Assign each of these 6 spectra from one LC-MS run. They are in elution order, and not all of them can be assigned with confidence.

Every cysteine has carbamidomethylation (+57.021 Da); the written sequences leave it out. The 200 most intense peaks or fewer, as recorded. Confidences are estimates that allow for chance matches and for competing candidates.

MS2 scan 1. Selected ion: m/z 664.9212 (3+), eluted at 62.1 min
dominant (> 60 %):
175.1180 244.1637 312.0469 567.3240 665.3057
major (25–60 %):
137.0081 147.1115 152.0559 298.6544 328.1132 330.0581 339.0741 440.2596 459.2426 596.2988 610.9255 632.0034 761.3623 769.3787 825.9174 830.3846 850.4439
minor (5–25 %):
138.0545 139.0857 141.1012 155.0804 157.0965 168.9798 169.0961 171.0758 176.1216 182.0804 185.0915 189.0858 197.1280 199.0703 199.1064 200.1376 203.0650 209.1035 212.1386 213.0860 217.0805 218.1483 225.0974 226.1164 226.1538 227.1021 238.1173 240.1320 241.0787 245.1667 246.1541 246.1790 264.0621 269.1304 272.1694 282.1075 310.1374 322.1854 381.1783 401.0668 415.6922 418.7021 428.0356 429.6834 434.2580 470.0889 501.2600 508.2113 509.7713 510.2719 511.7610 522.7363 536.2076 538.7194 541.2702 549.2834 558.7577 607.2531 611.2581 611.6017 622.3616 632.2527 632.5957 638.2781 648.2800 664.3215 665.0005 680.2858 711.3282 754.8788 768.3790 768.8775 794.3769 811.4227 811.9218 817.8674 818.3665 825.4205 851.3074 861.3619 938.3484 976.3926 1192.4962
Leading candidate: S(ph)EEAHAEDSVM(ox)DHHFR
Posterior probability: 0.99
Alternatives: nothing close
Theoretical neutral mass: 1991.7469 Da; Precursor error: -2.6 ppm; Bond coverage: 8 of 15; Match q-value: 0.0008
Ion assignments:
175.12  y1
322.19  y2
459.24  y3
596.30  y4
298.65  y4 2+
711.33  y5
429.68  y6 2+
522.74  y8 2+
680.29  y11 2+
199.07  b2-H3PO4
328.11  b3-H3PO4
536.21  b5-H3PO4
851.31  b8-H3PO4
938.35  b9-H3PO4
176.12  y1 M+1

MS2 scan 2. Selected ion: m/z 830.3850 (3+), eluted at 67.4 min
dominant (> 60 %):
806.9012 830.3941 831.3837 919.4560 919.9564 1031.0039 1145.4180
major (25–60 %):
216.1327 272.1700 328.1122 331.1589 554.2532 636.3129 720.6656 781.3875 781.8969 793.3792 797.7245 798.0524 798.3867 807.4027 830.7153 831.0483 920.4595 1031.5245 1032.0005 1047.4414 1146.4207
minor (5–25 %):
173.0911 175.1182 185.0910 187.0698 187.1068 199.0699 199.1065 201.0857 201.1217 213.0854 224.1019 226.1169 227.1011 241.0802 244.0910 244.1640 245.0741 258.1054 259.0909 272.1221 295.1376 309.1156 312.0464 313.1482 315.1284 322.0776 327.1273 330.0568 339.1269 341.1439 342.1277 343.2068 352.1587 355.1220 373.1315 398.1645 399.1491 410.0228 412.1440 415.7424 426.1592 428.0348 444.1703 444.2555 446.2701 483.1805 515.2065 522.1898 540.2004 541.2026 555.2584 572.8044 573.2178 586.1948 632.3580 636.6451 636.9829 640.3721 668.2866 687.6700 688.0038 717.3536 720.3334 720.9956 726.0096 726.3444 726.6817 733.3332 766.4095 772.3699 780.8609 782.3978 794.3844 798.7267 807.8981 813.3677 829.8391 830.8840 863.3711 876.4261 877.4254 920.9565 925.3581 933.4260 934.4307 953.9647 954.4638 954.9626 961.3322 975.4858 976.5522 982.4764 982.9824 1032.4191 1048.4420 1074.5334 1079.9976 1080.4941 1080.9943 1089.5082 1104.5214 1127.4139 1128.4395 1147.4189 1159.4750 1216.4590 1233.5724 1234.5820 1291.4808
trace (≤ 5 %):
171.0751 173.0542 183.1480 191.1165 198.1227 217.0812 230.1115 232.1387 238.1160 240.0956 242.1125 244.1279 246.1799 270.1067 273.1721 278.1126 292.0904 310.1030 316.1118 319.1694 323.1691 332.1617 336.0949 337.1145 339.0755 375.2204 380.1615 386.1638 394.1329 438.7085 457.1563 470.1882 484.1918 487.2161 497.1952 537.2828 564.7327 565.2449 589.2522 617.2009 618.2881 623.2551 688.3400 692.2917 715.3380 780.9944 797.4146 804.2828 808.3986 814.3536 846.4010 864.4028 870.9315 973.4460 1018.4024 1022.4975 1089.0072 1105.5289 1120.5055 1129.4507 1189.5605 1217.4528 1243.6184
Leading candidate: SKDPGS(ph)PQPNQEAGADRVEGTLR
Posterior probability: 0.99
Alternatives: nothing close
Theoretical neutral mass: 2488.1344 Da; Precursor error: -0.5 ppm; Bond coverage: 10 of 22; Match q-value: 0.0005
Ion assignments:
175.12  y1
446.27  y4
415.74  y7 2+
537.28  y10 2+
572.80  y11 2+
806.90  y15 2+
870.93  y16 2+
919.46  y17 2+
1080.00  y20 2+
720.33  y20 3+
216.13  b2
331.16  b3
953.96  y18-H3PO4 2+
982.48  y19-H3PO4 2+
1031.00  y20-H3PO4 2+
198.12  b2-H2O
199.11  b2-NH3
313.15  b3-H2O
554.25  b6-H3PO4
438.71  b9-H3PO4 2+
973.45  b19-H3PO4 2+
797.72  prec-H3PO4 3+
240.10  internal EAG-H2O
244.09  internal GAD
258.11  internal EAG
270.11  internal DPG
315.13  internal AGAD
322.08  internal PGS(ph)
323.17  internal PQP
386.16  internal QEAG
332.16  b3 M+1
555.26  b6-H3PO4 M+1
720.67  y20 3+ M+1
721.00  y20 3+ M+2
798.05  prec-H3PO4 3+ M+1
798.39  prec-H3PO4 3+ M+2
798.73  prec-H3PO4 3+ M+3
807.40  y15 2+ M+1
807.90  y15 2+ M+2
808.40  y15 2+ M+3
919.96  y17 2+ M+1
920.46  y17 2+ M+2
920.96  y17 2+ M+3
954.46  y18-H3PO4 2+ M+1
954.96  y18-H3PO4 2+ M+2
982.98  y19-H3PO4 2+ M+1
1080.49  y20 2+ M+1
1080.99  y20 2+ M+2

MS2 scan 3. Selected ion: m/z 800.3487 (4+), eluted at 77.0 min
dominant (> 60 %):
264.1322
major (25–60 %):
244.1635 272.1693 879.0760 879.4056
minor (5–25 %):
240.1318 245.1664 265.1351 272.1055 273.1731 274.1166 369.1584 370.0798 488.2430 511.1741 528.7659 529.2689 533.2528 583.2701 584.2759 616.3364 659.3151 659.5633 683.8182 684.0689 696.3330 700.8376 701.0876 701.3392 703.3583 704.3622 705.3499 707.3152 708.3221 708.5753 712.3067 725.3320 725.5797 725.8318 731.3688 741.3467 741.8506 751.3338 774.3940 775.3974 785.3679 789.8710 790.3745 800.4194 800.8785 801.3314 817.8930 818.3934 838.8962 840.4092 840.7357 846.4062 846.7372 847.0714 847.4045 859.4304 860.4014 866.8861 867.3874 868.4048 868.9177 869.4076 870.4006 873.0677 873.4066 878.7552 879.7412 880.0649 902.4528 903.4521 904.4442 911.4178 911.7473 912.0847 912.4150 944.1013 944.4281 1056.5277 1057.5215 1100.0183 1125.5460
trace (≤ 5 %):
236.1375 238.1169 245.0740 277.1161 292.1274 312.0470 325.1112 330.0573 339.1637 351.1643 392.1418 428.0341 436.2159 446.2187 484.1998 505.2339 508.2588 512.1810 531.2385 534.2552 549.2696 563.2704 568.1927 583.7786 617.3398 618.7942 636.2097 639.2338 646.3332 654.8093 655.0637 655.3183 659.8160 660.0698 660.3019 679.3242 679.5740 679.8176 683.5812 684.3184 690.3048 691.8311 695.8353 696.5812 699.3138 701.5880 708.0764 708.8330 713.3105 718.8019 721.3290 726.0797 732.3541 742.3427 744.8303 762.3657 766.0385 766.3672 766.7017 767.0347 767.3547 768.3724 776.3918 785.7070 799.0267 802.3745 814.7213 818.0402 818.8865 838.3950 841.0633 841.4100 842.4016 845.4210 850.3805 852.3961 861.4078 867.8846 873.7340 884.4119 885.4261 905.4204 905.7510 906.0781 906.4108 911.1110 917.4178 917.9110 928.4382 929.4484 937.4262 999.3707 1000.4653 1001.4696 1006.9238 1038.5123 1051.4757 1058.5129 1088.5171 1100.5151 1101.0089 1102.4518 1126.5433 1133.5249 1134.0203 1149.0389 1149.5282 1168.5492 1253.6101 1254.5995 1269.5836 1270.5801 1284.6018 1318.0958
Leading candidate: MAS(ph)PPPSGPPSAAHTPFHQS(ph)PVEDKSEPR
Posterior probability: 0.95
Alternatives: nothing close
Theoretical neutral mass: 3197.3679 Da; Precursor error: -0.7 ppm; Bond coverage: 14 of 28; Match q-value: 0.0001
Ion assignments:
272.17  y2
488.24  y4
616.34  y5
731.37  y6
860.40  y7
1056.53  y9
528.77  y9 2+
744.83  y12 2+
866.89  y14 2+
917.42  y15 2+
1149.04  y20 2+
1269.58  y23 2+
1318.10  y24 2+
879.08  y24 3+
911.42  y25 3+
708.08  y26 4+
370.08  b3
842.40  y7-H2O
1038.51  y9-H2O
1125.55  y10-H3PO4
1253.61  y11-H3PO4
695.84  y12-H3PO4 2+
817.89  y14-H3PO4 2+
868.40  y15-H3PO4 2+
1100.02  y20-H3PO4 2+
272.11  b3-H3PO4
369.16  b4-H3PO4
563.27  b6-H3PO4
707.32  b8-H3PO4
339.16  internal PPSG
436.22  internal PPPSG
273.17  y2 M+1
529.27  y9 2+ M+1
617.34  y5 M+1
696.33  y12-H3PO4 2+ M+1
818.39  y14-H3PO4 2+ M+1
861.41  y7 M+1
867.39  y14 2+ M+1
867.88  y14 2+ M+2
879.41  y24 3+ M+1
879.74  y24 3+ M+2
911.75  y25 3+ M+1
912.08  y25 3+ M+2
912.42  y25 3+ M+3
1100.52  y20-H3PO4 2+ M+1
1101.01  y20-H3PO4 2+ M+2
1126.54  y10-H3PO4 M+1

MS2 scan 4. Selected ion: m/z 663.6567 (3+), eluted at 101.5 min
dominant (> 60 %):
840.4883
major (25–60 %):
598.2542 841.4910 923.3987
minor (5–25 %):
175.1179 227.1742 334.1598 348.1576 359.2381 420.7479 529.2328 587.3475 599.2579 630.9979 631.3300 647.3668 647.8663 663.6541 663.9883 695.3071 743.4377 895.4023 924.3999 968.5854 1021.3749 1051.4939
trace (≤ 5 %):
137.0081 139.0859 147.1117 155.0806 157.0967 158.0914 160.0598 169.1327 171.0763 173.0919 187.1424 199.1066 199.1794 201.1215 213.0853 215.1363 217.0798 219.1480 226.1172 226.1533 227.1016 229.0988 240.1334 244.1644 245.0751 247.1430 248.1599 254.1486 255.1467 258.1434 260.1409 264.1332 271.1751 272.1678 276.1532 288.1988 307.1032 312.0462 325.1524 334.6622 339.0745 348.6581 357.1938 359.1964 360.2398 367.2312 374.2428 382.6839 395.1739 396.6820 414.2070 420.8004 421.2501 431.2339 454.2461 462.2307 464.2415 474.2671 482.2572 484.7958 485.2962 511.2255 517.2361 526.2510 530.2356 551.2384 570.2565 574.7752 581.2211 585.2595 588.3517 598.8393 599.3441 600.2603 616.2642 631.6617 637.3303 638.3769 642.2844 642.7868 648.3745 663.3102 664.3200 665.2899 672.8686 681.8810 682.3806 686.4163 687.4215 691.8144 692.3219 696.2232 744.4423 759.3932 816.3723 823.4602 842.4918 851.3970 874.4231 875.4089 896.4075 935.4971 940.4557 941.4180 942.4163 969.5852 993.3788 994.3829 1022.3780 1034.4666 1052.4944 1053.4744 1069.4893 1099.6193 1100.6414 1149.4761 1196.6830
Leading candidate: REQDS(ph)PPMKPGVLDAIR
Posterior probability: 0.99
Alternatives: nothing close
Theoretical neutral mass: 1987.9551 Da; Precursor error: -3.4 ppm; Bond coverage: 14 of 16; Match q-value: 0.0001
Ion assignments:
175.12  y1
288.20  y2
359.24  y3
474.27  y4
587.35  y5
686.42  y6
743.44  y7
840.49  y8
420.75  y8 2+
968.59  y9
484.80  y9 2+
1099.62  y10
1196.68  y11
598.84  y11 2+
647.37  y12 2+
414.21  b3
529.23  b4
1021.37  b8
1149.48  b9
158.09  y1-NH3
271.18  y2-NH3
823.46  y8-NH3
681.88  y13-H3PO4 2+
511.23  b4-H2O
598.25  b5-H3PO4
695.31  b6-H3PO4
348.16  b6-H3PO4 2+
396.68  b7-H3PO4 2+
923.40  b8-H3PO4
1051.49  b9-H3PO4
526.25  b9-H3PO4 2+
574.78  b10-H3PO4 2+
993.38  a8
631.00  prec-H3PO4 3+
663.65  prec 3+
155.08  internal PG
157.10  internal GV
226.15  internal KP
229.10  internal PM
254.15  internal PGV
260.14  internal MK
357.19  internal PMK
367.23  internal PGVL
454.25  internal PPMK
482.26  internal PGVLD
348.66  b6-H3PO4 2+ M+1
360.24  y3 M+1
421.25  y8 2+ M+1
485.30  y9 2+ M+1
530.24  b4 M+1
588.35  y5 M+1
599.26  b5-H3PO4 M+1
599.34  y11 2+ M+1
600.26  b5-H3PO4 M+2
631.33  prec-H3PO4 3+ M+1
631.66  prec-H3PO4 3+ M+2
647.87  y12 2+ M+1
663.99  prec 3+ M+1
664.32  prec 3+ M+2
682.38  y13-H3PO4 2+ M+1
687.42  y6 M+1
744.44  y7 M+1
841.49  y8 M+1
842.49  y8 M+2
924.40  b8-H3PO4 M+1
969.59  y9 M+1
994.38  a8 M+1
1022.38  b8 M+1
1052.49  b9-H3PO4 M+1

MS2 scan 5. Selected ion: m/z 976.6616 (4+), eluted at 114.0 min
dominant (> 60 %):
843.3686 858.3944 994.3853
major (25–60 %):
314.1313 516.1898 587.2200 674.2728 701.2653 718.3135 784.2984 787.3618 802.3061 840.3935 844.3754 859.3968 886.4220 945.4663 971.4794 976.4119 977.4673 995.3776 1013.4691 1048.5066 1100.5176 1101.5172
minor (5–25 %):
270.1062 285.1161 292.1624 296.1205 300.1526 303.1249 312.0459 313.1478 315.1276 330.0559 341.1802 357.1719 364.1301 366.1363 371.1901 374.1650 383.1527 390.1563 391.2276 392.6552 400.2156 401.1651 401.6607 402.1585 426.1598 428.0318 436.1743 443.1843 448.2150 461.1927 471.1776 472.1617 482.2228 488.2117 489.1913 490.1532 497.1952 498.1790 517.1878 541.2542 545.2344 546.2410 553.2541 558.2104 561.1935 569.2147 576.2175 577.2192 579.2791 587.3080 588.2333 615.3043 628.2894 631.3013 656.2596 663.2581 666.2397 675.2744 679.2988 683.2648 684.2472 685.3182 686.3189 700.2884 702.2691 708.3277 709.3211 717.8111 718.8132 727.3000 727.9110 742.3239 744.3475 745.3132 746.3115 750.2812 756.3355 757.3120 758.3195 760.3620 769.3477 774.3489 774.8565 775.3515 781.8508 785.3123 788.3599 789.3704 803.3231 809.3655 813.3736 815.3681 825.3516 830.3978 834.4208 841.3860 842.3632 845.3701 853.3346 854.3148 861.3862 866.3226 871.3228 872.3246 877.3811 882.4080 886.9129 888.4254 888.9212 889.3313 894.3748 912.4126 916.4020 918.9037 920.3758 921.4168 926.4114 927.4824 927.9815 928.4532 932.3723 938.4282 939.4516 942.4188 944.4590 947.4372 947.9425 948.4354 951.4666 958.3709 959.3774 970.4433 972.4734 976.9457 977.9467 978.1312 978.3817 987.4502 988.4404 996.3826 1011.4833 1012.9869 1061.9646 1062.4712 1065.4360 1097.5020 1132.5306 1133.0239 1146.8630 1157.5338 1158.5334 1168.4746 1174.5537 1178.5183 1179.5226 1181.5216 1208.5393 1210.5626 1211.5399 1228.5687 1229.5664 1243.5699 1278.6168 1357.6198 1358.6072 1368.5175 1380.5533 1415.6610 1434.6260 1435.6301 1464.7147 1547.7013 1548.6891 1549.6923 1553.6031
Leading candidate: LAGDMGELALEGAEGQAEGST(ph)PDKEASSQPESSDANTSS
Posterior probability: 0.35
Alternatives: LAGDMGELALEGAEGQAEGS(ph)TPDKEASSQPESSDANTSS, 0.20; LAGDMGELALEGAEGQAEGSTPDKEASS(ph)QPESSDANTSS, 0.20; LAGDMGELALEGAEGQAEGSTPDKEAS(ph)SQPESSDANTSS, 0.15
Localization is not certain.
Ion assignments (top candidate):
994.39  y10
357.17  b4
488.21  b5
545.23  b6
674.27  b7
787.36  b8
858.39  b9
971.48  b10
1100.52  b11
1157.53  b12
1228.57  b13
1357.62  b14
390.16  y4-H2O
461.19  y5-H2O
576.22  y6-H2O
663.26  y7-H2O
750.28  y8-H2O
656.26  b7-H2O
769.35  b8-H2O
840.39  b9-H2O
1210.56  b13-H2O
830.40  a9
285.12  internal SSQ-H2O
296.12  internal PES-H2O
300.15  internal GEL
303.12  internal SSQ
313.15  internal SQP
314.13  internal PES
315.13  internal EGQ
341.18  internal PDK
371.19  internal GELA
374.17  internal ASSQ
401.17  internal PESS
402.16  internal DANT
516.19  internal PESSD
541.25  internal PDKEA
628.29  internal PDKEAS
577.22  y6-H2O M+1
675.27  b7 M+1
788.36  b8 M+1
789.37  b8 M+2
859.40  b9 M+1
1101.52  b11 M+1
1158.53  b12 M+1
1229.57  b13 M+1

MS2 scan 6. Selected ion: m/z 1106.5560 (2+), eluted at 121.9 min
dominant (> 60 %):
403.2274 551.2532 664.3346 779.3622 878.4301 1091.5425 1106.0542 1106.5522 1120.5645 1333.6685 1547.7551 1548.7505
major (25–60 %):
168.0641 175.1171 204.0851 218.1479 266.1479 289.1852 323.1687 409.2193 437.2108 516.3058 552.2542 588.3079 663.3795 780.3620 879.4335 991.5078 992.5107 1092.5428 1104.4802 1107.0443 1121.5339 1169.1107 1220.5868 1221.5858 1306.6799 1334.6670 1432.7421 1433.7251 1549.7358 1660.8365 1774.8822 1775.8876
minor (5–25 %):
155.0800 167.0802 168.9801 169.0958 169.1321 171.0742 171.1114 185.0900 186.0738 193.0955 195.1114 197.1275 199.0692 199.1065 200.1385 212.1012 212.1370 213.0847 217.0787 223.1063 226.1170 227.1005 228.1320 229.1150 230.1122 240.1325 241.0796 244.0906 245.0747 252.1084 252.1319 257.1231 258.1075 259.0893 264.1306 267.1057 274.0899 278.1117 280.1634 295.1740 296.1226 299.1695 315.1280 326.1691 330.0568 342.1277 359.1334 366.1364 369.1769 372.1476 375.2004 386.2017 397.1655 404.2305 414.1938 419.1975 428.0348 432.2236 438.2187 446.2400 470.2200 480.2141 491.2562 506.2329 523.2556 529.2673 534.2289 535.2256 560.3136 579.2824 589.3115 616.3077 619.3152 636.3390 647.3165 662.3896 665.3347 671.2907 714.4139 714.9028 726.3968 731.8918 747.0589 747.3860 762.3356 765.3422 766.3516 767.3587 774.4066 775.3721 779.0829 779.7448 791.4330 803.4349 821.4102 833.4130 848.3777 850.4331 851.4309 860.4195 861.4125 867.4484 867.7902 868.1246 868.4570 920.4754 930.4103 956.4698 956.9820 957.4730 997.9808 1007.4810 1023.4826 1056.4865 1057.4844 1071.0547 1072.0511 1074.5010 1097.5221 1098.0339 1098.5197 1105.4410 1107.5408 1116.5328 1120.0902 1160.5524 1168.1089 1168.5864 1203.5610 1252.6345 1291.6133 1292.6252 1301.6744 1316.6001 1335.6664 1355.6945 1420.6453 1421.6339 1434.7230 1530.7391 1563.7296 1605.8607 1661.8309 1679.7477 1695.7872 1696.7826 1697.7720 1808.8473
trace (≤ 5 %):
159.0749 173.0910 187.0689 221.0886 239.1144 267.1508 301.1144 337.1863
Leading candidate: LGEHNIDVLEGNEQFINAAK as its M+1 isotope
Posterior probability: 0.90
Alternatives: nothing close
Theoretical neutral mass: 2210.0968 Da; Bond coverage: 16 of 19
Ion assignments:
218.15  y2
289.19  y3
403.23  y4
516.31  y5
663.38  y6
791.43  y7
920.48  y8
1091.54  y10
1220.59  y11
1333.67  y12
1432.74  y13
1547.76  y14
1660.84  y15
1774.88  y16
956.47  y17 2+
171.11  b2
437.21  b4
551.25  b5
664.33  b6
779.36  b7
878.43  b8
991.51  b9
1120.56  b10
1291.61  b12
1420.65  b13
1695.79  b15
1808.85  b16
200.14  y2-H2O
386.20  y4-NH3
774.41  y7-NH3
1074.50  y10-NH3
1203.56  y11-NH3
1530.74  y14-NH3
419.20  b4-H2O
534.23  b5-NH3
647.32  b6-NH3
762.34  b7-NH3
860.42  b8-H2O
861.41  b8-NH3
1160.55  b11-NH3
409.22  a4
523.26  a5
636.34  a6
850.43  a8
1097.52  prec-NH3 2+
1106.05  prec 2+
159.07  internal GE-CO
187.07  internal GE
228.13  internal NI
229.12  internal ID
230.11  internal EQ-CO
239.11  internal EH-CO
244.09  internal NE
252.11  internal HN
257.12  internal NAA
258.11  internal EQ
267.11  internal EH
299.17  internal INA
301.11  internal EGN
372.15  internal NEQ
375.20  internal FIN
414.19  internal LEGN
480.21  internal HNID
404.23  y4 M+1
438.22  b4 M+1
552.25  b5 M+1
665.33  b6 M+1
780.36  b7 M+1
851.43  a8 M+1
879.43  b8 M+1
992.51  b9 M+1
1092.54  y10 M+1
1106.55  prec 2+ M+1
1107.04  prec 2+ M+2
1107.54  prec 2+ M+3
1221.59  y11 M+1
1292.63  b12 M+1
1334.67  y12 M+1
1335.67  y12 M+2
1548.75  y14 M+1
1661.83  y15 M+1
1696.78  b15 M+1
1697.77  b15 M+2
1775.89  y16 M+1

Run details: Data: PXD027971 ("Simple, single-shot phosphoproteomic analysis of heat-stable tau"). The study covers Macaca mulatta and Rattus norvegicus. Proteins were cut into peptides with trypsin. Note that the instrument was Q Exactive.